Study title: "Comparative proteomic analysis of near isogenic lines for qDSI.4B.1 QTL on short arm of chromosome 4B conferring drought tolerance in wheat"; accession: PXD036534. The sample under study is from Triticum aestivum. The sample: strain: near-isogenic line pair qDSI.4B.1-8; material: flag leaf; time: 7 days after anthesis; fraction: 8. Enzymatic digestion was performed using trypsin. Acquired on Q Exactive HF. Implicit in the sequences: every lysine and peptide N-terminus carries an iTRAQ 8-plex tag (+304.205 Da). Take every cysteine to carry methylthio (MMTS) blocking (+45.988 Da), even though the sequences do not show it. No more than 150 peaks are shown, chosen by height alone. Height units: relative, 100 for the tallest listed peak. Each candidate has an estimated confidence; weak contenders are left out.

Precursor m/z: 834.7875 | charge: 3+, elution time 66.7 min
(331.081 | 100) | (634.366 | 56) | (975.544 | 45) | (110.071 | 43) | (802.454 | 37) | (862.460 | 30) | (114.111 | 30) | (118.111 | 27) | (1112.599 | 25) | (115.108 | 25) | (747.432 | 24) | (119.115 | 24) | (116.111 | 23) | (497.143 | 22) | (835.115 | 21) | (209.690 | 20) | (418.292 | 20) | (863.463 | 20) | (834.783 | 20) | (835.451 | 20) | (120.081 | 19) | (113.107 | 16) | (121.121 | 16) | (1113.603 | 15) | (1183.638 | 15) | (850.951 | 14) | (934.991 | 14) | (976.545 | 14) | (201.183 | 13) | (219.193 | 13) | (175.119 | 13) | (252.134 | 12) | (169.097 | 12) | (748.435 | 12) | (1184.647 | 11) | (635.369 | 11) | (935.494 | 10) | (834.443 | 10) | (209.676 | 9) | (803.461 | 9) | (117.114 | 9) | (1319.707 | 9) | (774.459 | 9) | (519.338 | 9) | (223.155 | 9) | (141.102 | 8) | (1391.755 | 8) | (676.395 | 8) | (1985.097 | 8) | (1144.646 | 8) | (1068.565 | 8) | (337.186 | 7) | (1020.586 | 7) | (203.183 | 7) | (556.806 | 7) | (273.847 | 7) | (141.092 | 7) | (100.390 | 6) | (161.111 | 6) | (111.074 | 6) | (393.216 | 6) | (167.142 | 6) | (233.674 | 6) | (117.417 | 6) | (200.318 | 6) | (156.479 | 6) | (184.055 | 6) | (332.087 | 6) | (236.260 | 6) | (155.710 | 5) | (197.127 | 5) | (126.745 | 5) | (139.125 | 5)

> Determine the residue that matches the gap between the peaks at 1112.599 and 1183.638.
The residue mass of alanine (A) is 71.037, which matches the gap of 71.039.

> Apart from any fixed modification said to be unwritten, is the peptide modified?
No modifications to list.

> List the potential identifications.
LTDPAPATTFAHLDATTVLSR, near certain, 99%

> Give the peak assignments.
ion	m/z
imm H	110.071
imm H isotope	111.074
reporter ion	113.107
reporter ion	114.111
reporter ion	115.108
reporter ion	116.111
reporter ion	117.114
reporter ion	118.111
reporter ion	119.115
reporter ion	121.121
int. PA-CO	141.102
int. PA	169.097
y1	175.119
int. PAPA	337.186
b1	418.292
b2	519.338
y10++	556.806
b3	634.366
b3 isotope	635.369
y6	676.395
y7	747.432
y7 isotope	748.435
a5	774.459
b5	802.454
b5 isotope	803.461
precursor+++	834.783
precursor+++ isotope	835.115
precursor+++ 2nd isotope	835.451
y16++	850.951
y8	862.460
y8 isotope	863.463
y18++	934.991
y18++ isotope	935.494
y9	975.544
y9 isotope	976.545
y10	1112.599
y10 isotope	1113.603
y11	1183.638
y11 isotope	1184.647
b10	1319.707

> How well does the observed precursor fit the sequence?
Calc. m/z 834.7884, error -1.0 ppm.